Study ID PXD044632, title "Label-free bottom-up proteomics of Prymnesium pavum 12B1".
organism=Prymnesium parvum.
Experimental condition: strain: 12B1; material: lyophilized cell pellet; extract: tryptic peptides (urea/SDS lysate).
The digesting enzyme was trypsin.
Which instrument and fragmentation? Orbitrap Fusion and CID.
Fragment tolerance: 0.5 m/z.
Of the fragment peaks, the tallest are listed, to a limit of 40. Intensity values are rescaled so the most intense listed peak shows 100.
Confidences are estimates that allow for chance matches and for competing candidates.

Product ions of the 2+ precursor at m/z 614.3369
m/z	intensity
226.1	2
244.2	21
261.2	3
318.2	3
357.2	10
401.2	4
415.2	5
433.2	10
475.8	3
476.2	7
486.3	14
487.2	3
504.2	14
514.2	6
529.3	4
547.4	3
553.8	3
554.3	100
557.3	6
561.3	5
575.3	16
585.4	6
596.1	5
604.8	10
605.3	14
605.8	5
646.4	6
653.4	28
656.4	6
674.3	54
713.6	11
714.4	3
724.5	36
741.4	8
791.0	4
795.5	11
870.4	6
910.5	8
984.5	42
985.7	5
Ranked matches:
1) LGFDAAVPNVPK (almost certain, 99%)
Modifications: none; Elemental formula: C57H90N14O16; Calculated monoisotopic mass: 1226.6659 Da; Precursor mass error: -5.4 ppm; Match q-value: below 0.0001; Source protein: Glutathione transferase (AB1Y20_009308, A0AB34K440)
Peak annotations:
226.1	2	y2-H2O
244.2	21	y2
261.2	3	unassigned
318.2	3	b3
357.2	10	unassigned
401.2	4	unassigned
415.2	5	b4-H2O
433.2	10	b4
475.8	3	unassigned
476.2	7	a5
486.3	14	b5-H2O
487.2	3	unassigned
504.2	14	b5
514.2	6	unassigned
529.3	4	y10^2
547.4	3	a6
553.8	3	unassigned
554.3	100	y5
557.3	6	b6-H2O
561.3	5	unassigned
575.3	16	b6
585.4	6	unassigned
596.1	5	unassigned
604.8	10	unassigned
605.3	14	precursor-H2O^2
605.8	5	unassigned
646.4	6	a7
653.4	28	y6
656.4	6	b7-H2O
674.3	54	b7
713.6	11	unassigned
714.4	3	unassigned
724.5	36	y7
741.4	8	unassigned
791.0	4	unassigned
795.5	11	y8
870.4	6	unassigned
910.5	8	y9
984.5	42	b10
985.7	5	b10 isotope